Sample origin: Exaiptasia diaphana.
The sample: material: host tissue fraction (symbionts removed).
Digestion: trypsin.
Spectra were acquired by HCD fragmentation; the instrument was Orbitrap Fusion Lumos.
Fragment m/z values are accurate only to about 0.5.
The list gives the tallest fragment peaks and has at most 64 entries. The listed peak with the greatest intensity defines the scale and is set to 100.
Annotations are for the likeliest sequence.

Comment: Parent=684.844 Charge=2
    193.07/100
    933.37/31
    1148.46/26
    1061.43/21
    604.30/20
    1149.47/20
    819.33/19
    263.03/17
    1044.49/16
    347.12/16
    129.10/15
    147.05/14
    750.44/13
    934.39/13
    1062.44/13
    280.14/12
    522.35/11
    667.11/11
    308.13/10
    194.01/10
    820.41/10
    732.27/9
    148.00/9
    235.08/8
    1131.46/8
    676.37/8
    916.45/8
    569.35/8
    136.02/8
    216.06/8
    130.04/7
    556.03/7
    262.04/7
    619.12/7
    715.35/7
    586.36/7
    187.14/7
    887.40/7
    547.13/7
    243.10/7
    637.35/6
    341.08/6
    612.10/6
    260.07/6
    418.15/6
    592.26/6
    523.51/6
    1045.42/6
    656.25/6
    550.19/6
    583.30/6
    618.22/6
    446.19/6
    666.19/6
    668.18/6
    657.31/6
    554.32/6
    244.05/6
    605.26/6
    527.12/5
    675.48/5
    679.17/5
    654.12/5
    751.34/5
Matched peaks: 193.07 a1, 933.37 y9, 1148.46 y11, 1061.43 y10, 604.30 y6, 1149.47 y11 iso1, 819.33 y8, 1044.49 y10-NH3, 347.12 y3, 147.05 y1, 934.39 y9 iso1, 1062.44 y10 iso1, 280.14 a2, 522.35 y10-H2O^2+, 308.13 b2, 820.41 y8 iso1, 732.27 y7, 1131.46 y11-NH3, 916.45 y9-NH3, 136.02 immonium Y, 619.12 b5-H2O, 715.35 y7-NH3, 586.36 y6-H2O, 547.13 y5, 243.10 y2-NH3, 260.07 y2, 418.15 b3-H2O, 1045.42 y10-NH3 iso1, 550.19 b4, 446.19 y4, 605.26 y6 iso1
Peptide: [Carbamidomethyl]-YSQNSQGTVSIK
Match confidence: 85%
Other contenders: another sequence or form (15%)
Formula: C57H93N17O22; Monoisotopic mass: 1367.6681 Da; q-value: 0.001